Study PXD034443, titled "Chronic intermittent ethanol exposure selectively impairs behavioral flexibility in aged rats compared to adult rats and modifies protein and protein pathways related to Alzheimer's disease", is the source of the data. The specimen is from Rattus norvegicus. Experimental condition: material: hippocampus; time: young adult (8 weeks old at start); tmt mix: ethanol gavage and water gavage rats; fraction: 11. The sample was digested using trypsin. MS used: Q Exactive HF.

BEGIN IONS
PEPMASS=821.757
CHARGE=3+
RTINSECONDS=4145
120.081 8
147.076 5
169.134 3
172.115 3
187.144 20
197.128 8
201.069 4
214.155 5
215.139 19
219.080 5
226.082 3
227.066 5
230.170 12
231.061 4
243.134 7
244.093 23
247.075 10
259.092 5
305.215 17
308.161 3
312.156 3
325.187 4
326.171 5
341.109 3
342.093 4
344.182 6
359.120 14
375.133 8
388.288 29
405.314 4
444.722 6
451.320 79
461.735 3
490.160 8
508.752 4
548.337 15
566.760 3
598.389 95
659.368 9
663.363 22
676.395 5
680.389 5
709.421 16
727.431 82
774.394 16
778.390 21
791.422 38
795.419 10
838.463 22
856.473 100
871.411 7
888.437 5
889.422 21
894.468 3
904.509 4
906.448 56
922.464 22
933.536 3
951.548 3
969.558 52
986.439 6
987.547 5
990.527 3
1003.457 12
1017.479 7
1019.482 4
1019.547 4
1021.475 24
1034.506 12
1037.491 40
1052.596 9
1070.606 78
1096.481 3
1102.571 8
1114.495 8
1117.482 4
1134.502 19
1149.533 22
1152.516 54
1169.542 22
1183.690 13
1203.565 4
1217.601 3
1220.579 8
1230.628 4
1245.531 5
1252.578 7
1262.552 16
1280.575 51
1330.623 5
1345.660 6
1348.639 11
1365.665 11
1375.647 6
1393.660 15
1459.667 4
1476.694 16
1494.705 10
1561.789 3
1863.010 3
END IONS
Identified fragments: y1 451.320, y2 598.389, y3 727.431, y4 856.473, y5 969.558, y6 1070.606, y7 1183.690, y11^2 987.547, b2 247.075, b3 375.133, b4 490.160, b5 922.464, b5^2 461.735, b6 1037.491, b7 1152.516, b8 1280.575, b9 1393.660, b10 1494.705, y3-H2O 709.421, y4-H2O 838.463, y5-H2O 951.548, y6-H2O 1052.596, b6-H2O 1019.482, b7-H2O 1134.502, b9-H2O 1375.647, b10-H2O 1476.694, a2 219.080, a5 894.468, a8 1252.578, a9 1365.665, int. IT-CO 187.144, int. IT-H2O 197.128, int. IT 215.139, int. DD 231.061, int. LE 243.134, int. DQ 244.093, int. EE 259.092, int. TLE-H2O 326.171, int. TLE 344.182, int. DQD 359.120, int. DK[+304.2071] 548.337, int. DK[+304.2071]D 663.363, int. QDK[+304.2071] 676.395, int. DK[+304.2071]DD 778.390, int. DQDK[+304.2071] 791.422, imm F 120.081, tag ion 305.215
Proposed peptides:
- MDQDK[+304.2071]DDQITLEEFK[+304.2071] (very strong)
Modified residues: a TMTpro tag on K5 and a TMTpro tag on K15
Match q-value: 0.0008
Source protein: Hippocalcin-like protein 4 (Hpcal4, P35332)
Location: 158-172
Observed mass: 2462.249 Da
Order taken from the database: M1-D2